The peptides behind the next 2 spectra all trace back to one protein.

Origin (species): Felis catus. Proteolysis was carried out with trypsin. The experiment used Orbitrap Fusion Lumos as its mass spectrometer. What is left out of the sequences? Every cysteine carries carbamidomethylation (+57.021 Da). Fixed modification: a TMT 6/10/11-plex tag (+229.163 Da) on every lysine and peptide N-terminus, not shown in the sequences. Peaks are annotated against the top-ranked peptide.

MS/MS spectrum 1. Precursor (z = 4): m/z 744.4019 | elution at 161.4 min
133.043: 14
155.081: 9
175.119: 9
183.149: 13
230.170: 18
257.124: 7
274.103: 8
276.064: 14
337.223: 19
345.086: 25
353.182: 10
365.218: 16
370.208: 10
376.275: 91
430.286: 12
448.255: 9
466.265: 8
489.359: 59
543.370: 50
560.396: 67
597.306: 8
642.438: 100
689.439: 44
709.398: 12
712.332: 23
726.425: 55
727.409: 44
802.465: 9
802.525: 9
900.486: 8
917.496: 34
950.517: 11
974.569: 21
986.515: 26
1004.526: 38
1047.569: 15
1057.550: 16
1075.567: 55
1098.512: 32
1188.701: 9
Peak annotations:
| m/z | ion |
|---|---|
| 133.043 | Imm-C(cam) |
| 155.081 | internal PG |
| 230.170 | intact tag |
| 274.103 | internal DSA |
| 276.064 | internal CD |
| 365.218 | internal PGPI |
| 376.275 | y1 |
| 430.286 | b2 |
| 466.265 | internal PGPIT |
| 489.359 | y2 |
| 543.370 | b3 |
| 560.396 | y3 |
| 597.306 | internal PGPITM |
| 642.438 | b4 |
| 689.439 | y4 |
| 802.465 | b5 |
| 802.525 | y5 |
| 917.496 | b6 |
| 950.517 | y16^2+ |
| 974.569 | y7 |
| 986.515 | b7-H2O |
| 1004.526 | b7 |
| 1047.569 | a8 |
| 1057.550 | b8-H2O |
| 1075.567 | b8 |
| 1188.701 | y9 |
First choice: LSLVCDSAPGPITMDLTGDLEALK
Match confidence: firm, 99%
Alternatives: -

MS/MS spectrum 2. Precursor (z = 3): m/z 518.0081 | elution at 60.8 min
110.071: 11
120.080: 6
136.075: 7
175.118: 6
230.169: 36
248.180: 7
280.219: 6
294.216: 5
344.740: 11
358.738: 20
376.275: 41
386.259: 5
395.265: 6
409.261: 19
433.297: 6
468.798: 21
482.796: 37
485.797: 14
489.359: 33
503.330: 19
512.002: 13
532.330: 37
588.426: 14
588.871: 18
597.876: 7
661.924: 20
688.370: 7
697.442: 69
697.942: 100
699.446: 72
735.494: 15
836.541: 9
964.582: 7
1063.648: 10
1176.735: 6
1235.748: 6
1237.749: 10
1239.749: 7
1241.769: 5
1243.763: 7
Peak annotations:
| m/z | ion |
|---|---|
| 120.080 | Imm-F |
| 230.169 | intact tag |
| 294.216 | b1^2+ |
| 358.738 | b2^2+ |
| 376.275 | y1 |
| 409.261 | b3^2+ |
| 482.796 | b4^2+ |
| 489.359 | y2 |
| 512.002 | precursor-H2O^3+ |
| 532.330 | b5^2+ |
| 588.426 | y3 |
| 588.871 | b6^2+ |
| 699.446 | b2-NH3 |
| 735.494 | y4 |
| 836.541 | y5 |
| 964.582 | b4 |
| 1063.648 | b5 |
| 1176.735 | b6 |
First choice: KETFVLK
Match confidence: firm, 99%
Alternatives: -

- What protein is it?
  Rho GDP dissociation inhibitor beta (ARHGDIB, A0ABI7ZW65).

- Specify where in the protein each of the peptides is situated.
  LSLVCDSAPGPITMDLTGDLEALK (110-133), KETFVLK (134-140).

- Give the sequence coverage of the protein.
  31 of its 239 residues (13%).